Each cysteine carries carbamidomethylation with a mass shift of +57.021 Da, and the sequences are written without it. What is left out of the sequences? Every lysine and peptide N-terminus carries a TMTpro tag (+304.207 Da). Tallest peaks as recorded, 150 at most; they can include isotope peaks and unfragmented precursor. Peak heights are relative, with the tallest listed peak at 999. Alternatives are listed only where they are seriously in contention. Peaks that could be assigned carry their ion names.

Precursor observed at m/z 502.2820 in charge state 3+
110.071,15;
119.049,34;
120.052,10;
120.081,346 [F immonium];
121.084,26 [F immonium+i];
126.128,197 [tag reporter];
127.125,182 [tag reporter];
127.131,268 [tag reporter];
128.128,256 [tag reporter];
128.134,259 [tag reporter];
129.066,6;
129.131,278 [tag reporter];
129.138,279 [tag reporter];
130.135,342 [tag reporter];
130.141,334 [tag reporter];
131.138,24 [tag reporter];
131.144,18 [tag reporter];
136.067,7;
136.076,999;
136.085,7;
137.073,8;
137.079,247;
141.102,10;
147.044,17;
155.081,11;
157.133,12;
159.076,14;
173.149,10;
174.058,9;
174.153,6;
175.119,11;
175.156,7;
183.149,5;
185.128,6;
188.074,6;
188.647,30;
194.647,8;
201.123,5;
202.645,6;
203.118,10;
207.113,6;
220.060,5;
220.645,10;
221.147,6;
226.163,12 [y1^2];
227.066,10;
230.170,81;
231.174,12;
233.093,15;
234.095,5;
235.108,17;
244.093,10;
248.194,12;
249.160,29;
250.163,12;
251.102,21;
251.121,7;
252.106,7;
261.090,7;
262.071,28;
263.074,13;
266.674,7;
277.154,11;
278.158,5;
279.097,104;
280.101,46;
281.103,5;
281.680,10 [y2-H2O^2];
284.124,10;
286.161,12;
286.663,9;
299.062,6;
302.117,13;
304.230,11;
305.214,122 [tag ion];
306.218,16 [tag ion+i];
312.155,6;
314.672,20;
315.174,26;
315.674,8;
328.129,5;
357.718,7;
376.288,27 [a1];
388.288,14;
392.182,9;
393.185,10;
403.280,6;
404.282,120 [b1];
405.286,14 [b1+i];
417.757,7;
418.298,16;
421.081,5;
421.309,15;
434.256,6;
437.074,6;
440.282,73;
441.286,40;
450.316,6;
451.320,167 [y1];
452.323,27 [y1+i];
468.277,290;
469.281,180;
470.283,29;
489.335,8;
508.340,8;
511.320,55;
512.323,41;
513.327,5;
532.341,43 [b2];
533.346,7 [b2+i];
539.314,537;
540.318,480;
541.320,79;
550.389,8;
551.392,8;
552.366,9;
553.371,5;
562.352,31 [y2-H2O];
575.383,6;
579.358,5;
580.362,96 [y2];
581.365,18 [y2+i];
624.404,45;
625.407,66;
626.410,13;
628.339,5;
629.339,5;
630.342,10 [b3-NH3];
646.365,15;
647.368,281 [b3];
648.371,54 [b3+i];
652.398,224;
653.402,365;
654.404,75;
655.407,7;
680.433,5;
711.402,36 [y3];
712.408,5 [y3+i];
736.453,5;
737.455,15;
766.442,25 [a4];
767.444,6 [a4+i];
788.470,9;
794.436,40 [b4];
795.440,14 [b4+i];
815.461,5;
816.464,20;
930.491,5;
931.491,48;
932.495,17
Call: VQDFMEK
Certainty: 99%
Modified residues: only the fixed ones | Mass error: -0.7 ppm | Share of listed intensity explained: 44% | Backbone bonds with an ion: 6 of 6 | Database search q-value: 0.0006 | Protein: Phospholipase B-like 1 (PLBD1, Q6P4A8) | Precursor neutral mass: 1503.824 Da

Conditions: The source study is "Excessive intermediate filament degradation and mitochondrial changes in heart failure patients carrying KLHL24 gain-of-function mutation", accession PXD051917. The sample was prepared from Homo sapiens. For digestion, trypsin was used. Instrument: Orbitrap Exploris 480, HCD.